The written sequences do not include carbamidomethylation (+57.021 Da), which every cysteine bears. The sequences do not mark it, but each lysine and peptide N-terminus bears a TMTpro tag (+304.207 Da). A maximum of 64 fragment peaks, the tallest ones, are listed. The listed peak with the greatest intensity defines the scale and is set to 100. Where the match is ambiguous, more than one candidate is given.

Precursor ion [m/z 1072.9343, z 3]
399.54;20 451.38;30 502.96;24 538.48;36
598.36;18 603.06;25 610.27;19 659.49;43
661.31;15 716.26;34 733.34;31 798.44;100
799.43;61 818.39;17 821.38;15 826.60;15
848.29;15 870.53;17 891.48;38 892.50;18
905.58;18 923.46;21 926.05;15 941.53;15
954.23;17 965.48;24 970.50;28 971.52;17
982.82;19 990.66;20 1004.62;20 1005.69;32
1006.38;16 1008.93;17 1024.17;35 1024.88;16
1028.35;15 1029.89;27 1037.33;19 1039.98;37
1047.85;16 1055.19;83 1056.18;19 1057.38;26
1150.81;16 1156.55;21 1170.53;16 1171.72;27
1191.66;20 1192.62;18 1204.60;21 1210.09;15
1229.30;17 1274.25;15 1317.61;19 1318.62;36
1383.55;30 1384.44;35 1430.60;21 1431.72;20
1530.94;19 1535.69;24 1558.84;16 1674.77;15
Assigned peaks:
m/z 451.38: y1
m/z 798.44: y4
m/z 970.50: y6
m/z 1170.53: y8
m/z 1006.38: y16^2
m/z 891.48: b6
m/z 1004.62: b7
m/z 538.48: b8^2
m/z 1204.60: b9
m/z 659.49: b10^2
m/z 1558.84: b13
m/z 1210.09: b21^2
m/z 1383.55: b24^2
m/z 1317.61: b10 or b23-H2O^2
m/z 799.43: y4 M+1
m/z 892.50: b6 M+1
m/z 971.52: y6 M+1
Putative peptide: VTSEVALAEILGADLQMLSGDPHLK isolated at M+1 (fairly confident, 90%)
Molecular formula: C130[13C]14H241N31[15N]4O44S; Intensity explained: 33%; Protein match: Retinol-binding protein 3 (RBP3, P10745); Protein positions: 975-999

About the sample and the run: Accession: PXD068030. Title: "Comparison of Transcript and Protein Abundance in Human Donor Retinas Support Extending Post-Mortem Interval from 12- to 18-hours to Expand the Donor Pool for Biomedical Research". Taxonomy: Homo sapiens. Experimental condition: material: retina (macular punch inferior to fovea); mixed in multiplex: post-mortem interval 12 h and 18 h, 7 donors; fraction: high pH fraction 30% acetonitrile. Digestion of the proteins employed trypsin. Mass spectrometer Orbitrap Eclipse, fragmentation CID. The fragment scans are low resolution (about ±0.5 m/z).